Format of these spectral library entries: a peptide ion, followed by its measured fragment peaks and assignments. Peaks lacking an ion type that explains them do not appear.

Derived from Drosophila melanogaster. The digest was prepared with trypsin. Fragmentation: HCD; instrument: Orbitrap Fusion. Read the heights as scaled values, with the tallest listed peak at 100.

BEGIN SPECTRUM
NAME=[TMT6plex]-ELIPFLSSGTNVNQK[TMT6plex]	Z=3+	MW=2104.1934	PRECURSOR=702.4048
m/z,intensità,assegnazione
120.081,11,imm(F)
201.123,2,LS internal
216.098,2,TN internal
217.133,5,PF-CO internal
230.170,29,tag ion
245.128,6,PF internal
331.217,4,a1
358.212,3,IPF internal
359.212,11,b1
376.275,32,y1
444.302,5,a2
472.296,38,b2
486.323,2,y2-H2O
487.307,4,y2-NH3
504.334,15,y2
557.385,8,a3
585.380,100,b3
601.350,8,y3-NH3
618.376,43,y3
682.432,4,b4
717.445,13,y4
801.506,7,a5
814.463,3,y5-NH3
829.502,50,b5
831.485,8,y5
914.591,3,a6
932.534,3,y6
933.530,4,y6 M+1
942.585,13,b6
989.558,5,y7
1011.605,3,b7-H2O
1029.616,5,b7
1059.562,2,y8-NH3
1076.586,3,y8
1146.595,3,y9-NH3
1163.620,3,y9
END SPECTRUM
Reliability: near certain